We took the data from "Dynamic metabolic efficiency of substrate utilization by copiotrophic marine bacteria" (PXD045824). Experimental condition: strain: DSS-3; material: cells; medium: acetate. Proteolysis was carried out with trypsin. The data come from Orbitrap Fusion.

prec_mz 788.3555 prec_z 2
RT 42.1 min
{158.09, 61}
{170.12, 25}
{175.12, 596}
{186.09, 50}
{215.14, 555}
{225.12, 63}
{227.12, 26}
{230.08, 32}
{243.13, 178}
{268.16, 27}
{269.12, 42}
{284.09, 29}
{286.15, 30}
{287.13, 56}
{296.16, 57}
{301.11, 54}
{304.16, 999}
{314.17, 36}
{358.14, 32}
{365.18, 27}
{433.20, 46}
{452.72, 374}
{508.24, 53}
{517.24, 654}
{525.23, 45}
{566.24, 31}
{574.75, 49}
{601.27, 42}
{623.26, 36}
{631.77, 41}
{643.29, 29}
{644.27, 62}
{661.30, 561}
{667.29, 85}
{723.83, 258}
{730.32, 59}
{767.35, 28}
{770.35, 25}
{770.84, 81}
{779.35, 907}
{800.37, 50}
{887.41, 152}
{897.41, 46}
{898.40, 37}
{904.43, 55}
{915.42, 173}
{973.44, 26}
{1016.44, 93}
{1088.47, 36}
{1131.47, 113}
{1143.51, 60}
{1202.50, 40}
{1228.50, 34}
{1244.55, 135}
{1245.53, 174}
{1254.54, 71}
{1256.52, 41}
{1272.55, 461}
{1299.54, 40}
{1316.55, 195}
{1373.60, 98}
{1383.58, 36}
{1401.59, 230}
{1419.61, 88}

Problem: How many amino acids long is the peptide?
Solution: The peptide is 13 residues long.

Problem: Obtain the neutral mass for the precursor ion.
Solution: M = (m/z − 1.00728) × 2 = 1574.696 Da.

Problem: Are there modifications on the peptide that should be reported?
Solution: No, none to report.

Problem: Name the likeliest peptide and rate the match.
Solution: EIANDESRPMEER
Certainty: 99%

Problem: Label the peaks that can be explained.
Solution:
mz,ion
158.09,y1-17
175.12,y1
186.09,int(AN)
215.14,a2
225.12,b2-18
230.08,int(ND)
243.13,b2
286.15,y2-18
287.13,y2-17
296.16,b3-18
301.11,int(AND)
304.16,y2
314.17,b3
358.14,int(PME)
433.20,y3
452.72,y7^2+
508.24,y8-18^2+
517.24,y8^2+
525.23,b5-18
566.24,y9-17^2+
574.75,y9^2+
623.26,y10-17^2+
631.77,y10^2+
643.29,y5-18
644.27,y5-17
661.30,y5
667.29,y11^2+
723.83,y12^2+
779.35,precursor-18^2+
800.37,y6-17
887.41,y7-17
897.41,b8-18
904.43,y7
915.42,b8
1016.44,y8-17
1131.47,y9-17
1143.51,b10
1244.55,a11
1254.54,b11-18
1272.55,b11
1316.55,y11-17
1373.60,a12
1383.58,b12-18
1401.59,b12

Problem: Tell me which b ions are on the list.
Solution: b2, b3, b8, b10, b11 and b12.